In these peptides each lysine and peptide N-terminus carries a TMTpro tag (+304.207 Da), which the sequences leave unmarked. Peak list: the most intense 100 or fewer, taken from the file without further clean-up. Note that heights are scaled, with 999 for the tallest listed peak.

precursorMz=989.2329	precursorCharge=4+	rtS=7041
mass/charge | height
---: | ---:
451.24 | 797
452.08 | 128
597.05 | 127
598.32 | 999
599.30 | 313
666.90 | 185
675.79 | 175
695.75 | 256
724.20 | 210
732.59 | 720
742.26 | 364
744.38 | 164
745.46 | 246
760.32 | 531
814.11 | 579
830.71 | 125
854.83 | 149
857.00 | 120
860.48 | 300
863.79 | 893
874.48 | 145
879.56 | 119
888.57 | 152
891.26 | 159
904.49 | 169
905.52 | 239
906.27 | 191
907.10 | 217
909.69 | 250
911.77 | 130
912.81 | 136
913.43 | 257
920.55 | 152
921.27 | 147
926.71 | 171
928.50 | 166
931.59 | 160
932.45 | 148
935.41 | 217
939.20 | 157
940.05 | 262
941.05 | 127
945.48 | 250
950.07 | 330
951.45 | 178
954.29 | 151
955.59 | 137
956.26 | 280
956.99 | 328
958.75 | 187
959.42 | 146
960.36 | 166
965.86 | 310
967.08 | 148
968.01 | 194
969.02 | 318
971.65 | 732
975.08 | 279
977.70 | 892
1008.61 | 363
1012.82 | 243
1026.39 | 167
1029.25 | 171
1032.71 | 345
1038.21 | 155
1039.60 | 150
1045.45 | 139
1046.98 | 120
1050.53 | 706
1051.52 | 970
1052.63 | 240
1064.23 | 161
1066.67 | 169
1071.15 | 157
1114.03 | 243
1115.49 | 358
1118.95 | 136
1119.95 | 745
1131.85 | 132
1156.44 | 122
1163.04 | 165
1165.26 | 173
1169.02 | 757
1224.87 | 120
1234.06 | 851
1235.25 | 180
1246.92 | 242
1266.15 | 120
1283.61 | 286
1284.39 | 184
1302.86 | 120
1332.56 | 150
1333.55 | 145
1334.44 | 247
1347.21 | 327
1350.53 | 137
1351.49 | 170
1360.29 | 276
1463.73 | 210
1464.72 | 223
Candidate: DPDEDSDNSAIYVQGLNDNVTLDDLADFFK
Confidence in the match: highly likely
Theoretical neutral mass: 3952.8987 Da | Error: +0.9 ppm | Intensity explained: 22% | Cleavages seen: 10 of 29 | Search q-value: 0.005 | Protein: RNA-binding protein EWS (Ewsr1, Q61545) | Residues: 352-381 | Measured neutral mass: 3952.902 Da | Stretches of unproven order: D1-A10, Y12-V13, G15-V20, T21-L25
Ion assignments: 598.32 -> y2, 1051.52 -> y16++, 1234.06 -> b20++, 451.24 -> y1, 1115.49 -> y17++, 599.30 -> y2 13C, 860.48 -> y4, 913.43 -> y5-H2O, 745.46 -> y3, 1464.72 -> b11 13C, 1463.73 -> b11, 931.59 -> y5, 1350.53 -> b10, 452.08 -> y1 13C, 1302.86 -> y20++

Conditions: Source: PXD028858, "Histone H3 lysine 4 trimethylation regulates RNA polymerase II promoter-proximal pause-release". Derived from Mus musculus. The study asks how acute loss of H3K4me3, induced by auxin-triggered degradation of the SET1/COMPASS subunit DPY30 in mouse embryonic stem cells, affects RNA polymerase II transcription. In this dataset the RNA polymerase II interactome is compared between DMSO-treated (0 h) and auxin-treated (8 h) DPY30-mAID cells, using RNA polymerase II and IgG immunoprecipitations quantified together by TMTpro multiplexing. Conditions of this sample: strain: E14 embryonic stem cells, DPY30-mAID; material: cells; extract: immunoprecipitate; mixed conditions: vehicle (DMSO) 0 h and auxin 8 h; anti-RNA polymerase II and IgG control pull-downs. For digestion, trypsin was used. Spectra were recorded on Orbitrap Fusion Lumos using CID fragmentation. Fragments were measured at unit resolution, so match them within 0.5 m/z.